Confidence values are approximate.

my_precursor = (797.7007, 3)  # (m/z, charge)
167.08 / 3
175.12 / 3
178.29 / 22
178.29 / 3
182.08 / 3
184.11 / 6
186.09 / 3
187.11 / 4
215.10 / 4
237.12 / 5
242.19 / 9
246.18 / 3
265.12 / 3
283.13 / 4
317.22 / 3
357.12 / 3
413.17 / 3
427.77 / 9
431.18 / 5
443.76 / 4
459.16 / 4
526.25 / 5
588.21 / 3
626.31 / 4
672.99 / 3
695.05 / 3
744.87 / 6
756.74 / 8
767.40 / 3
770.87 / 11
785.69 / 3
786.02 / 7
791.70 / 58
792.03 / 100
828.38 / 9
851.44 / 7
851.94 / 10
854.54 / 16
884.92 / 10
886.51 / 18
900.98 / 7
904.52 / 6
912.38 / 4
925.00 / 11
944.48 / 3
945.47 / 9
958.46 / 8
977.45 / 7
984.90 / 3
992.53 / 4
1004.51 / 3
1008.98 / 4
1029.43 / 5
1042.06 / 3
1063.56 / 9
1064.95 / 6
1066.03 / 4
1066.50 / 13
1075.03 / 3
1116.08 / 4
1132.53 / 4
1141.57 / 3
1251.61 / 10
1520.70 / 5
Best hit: QMDTFIDHDRDMTFSYAAVK
Match probability: 0.90
Competing matches: none found
Modifications: none | Chemical formula: C104H155N27O34S2 | Theoretical neutral mass: 2390.0671 Da | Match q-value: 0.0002 | Observed mass: 2390.080 Da | Residues whose order the peaks leave open: Q1-M2, H8-R10, D11-A17, V19-K20
Fragment matches: y2 (246.18) | y3 (317.22) | b3-H2O (357.12) | b4-NH3 (459.16) | y17+++ (672.99) | y13++ (770.87) | precursor-H2O+++ (791.70) | precursor-NH3+++ (792.03) | y14++ (828.38) | y15++ (884.92) | b15-NH3++ (912.38) | y16++ (958.46) | y17++ (1008.98) | b17-NH3++ (1029.43) | b18-NH3++ (1064.95) | y18++ (1066.50) | y10 (1132.53)

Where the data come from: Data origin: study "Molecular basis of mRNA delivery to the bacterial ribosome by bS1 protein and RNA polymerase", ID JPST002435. The sample analysed here came from Escherichia coli. Peptides were produced with trypsin as the protease. Instrument: Orbitrap Fusion Lumos (fragmentation by HCD).